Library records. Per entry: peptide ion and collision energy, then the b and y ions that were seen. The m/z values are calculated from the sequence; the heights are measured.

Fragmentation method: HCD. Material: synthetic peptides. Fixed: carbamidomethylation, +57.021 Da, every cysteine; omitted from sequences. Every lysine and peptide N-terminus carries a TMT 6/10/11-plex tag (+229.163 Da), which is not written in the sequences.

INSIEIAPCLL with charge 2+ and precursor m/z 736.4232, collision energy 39
786.456=100.0 <b5>
899.540=46.0 <b6>
970.577=40.0 <b7>
657.413=21.0 <b4>
544.329=20.0 <b3>
502.269=19.0 <y4>
343.254=8.0 <b1>
405.217=6.0 <y3>
457.297=6.0 <b2>
245.186=5.0 <y2>
573.307=2.0 <y5>
1227.661=2.0 <b9>
132.102=1.0 <y1>

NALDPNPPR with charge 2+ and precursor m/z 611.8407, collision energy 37
580.320=100.0 <y5>
643.361=64.0 <b4>
854.457=10.0 <b6>
369.224=9.0 <y3>
415.250=8.0 <b2>
528.334=8.0 <b3>
344.213=7.0 <b1>
175.119=3.0 <y1>
879.468=2.0 <y8>
272.172=1.0 <y2>
740.414=1.0 <b5>
808.431=1.0 <y7>

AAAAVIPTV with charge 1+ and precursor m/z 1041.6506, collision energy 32
613.387=100.0 <b5>
514.319=58.0 <b4>
726.471=46.0 <b6>
443.282=17.0 <b3>
372.244=8.0 <b2>
301.207=5.0 <b1>
316.187=4.0 <y3>
429.271=1.0 <y4>

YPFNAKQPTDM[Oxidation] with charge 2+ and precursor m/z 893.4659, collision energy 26
810.943=100.0 <b10^2>
393.234=40.0 <b1>
1393.698=35.0 <y10>
654.379=30.0 <b7^2>
697.353=15.0 <y10^2>
1307.751=15.0 <b7>
479.181=10.0 <y4>
753.429=10.0 <b9^2>
964.497=5.0 <y6>

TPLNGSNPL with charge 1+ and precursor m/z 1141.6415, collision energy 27
913.494=100.0 <b7>
811.431=70.0 <y8>
331.218=28.0 <b1>
799.451=24.0 <b6>
655.398=21.0 <b4>
541.355=19.0 <b3>
1010.547=11.0 <b8>
712.419=9.0 <b5>
601.294=5.0 <y6>
229.155=4.0 <y2>

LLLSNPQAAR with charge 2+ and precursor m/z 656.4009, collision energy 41
343.254=100.0 <b1>
175.119=77.0 <y1>
456.338=77.0 <b2>
770.497=55.0 <b5>
569.422=43.0 <b3>
542.305=39.0 <y5>
969.548=28.0 <y9>
856.464=23.0 <y8>
743.379=21.0 <y7>
317.193=12.0 <y3>
246.156=10.0 <y2>
445.252=3.0 <y4>
995.609=3.0 <b7>
867.550=2.0 <b6>
1066.646=2.0 <b8>